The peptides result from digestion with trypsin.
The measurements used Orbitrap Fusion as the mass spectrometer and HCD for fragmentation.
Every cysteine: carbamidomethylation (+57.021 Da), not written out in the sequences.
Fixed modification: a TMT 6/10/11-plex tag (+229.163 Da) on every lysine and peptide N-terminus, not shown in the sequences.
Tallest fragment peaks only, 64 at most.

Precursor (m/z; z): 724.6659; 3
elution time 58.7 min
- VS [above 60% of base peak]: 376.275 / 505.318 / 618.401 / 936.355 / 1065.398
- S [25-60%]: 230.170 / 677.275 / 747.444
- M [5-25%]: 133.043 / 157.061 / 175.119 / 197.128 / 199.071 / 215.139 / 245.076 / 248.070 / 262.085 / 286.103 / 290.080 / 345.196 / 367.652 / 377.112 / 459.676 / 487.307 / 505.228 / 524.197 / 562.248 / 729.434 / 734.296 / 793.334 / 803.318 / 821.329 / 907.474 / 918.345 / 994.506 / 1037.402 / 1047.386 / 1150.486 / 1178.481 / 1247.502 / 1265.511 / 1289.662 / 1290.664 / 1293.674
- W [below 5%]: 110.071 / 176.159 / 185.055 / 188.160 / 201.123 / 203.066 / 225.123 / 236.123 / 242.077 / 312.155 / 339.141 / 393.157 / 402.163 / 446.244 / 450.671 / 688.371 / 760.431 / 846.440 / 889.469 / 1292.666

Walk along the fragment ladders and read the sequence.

Precursor: m/z 724.6659; charge: 3+; neutral mass: 2170.976 Da.

y series, C-terminal residue first, counted from water plus a proton (19.018):
y1 376.275: +357.257 = K(+229.16)
y2 505.318: +129.043 = E
y3 618.401: +113.083 = L/I
y4 747.444: +129.043 = E
y5 907.474: +160.030 = C(+57.02)
y6 994.506: +87.032 = S
Delta (MH+ - last y): 1177.48 = residues left unassigned

For the b series, read from the N-terminus and start from a proton (1.007):
b1 345.196: +344.189 = D with the terminal +229.16
b2 505.228: +160.032 = C(+57.02)
b3 562.248: +57.020 = G
b4 677.275: +115.027 = D
b5 734.296: +57.021 = G
b6 821.329: +87.033 = S
b7 936.355: +115.026 = D
b8 1065.398: +129.043 = E
b9 1178.481: +113.083 = L/I
b10 1265.511: +87.030 = S

Peptide: DCGDGSDELSCELEK | calculated mass: 2170.976 Da. Caveat: nothing in these steps tells L from I.

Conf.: 0.99
Fragment annotation: immonium C(cam) 133.04, internal SD-H2O 185.06, internal LS 201.12, internal SD 203.07, cleaved tag 230.17, internal DE 245.08, internal SC 248.07, internal CE-CO 262.09, internal CE 290.08, b1 345.20, y1 376.28, internal SCE 377.11, y2-H2O 487.31, b2 505.23, y2 505.32, b3 562.25, y3 618.40, b4 677.28, y4-H2O 729.43, b5 734.30, y4 747.44, a6 793.33, b6-H2O 803.32, b6 821.33, y5-H2O 889.47, y5 907.47, b7-H2O 918.35, b7 936.36, y6 994.51, a8 1037.40, b8-H2O 1047.39, b8 1065.40, a9 1150.49, b9 1178.48, b10-H2O 1247.50, b10 1265.51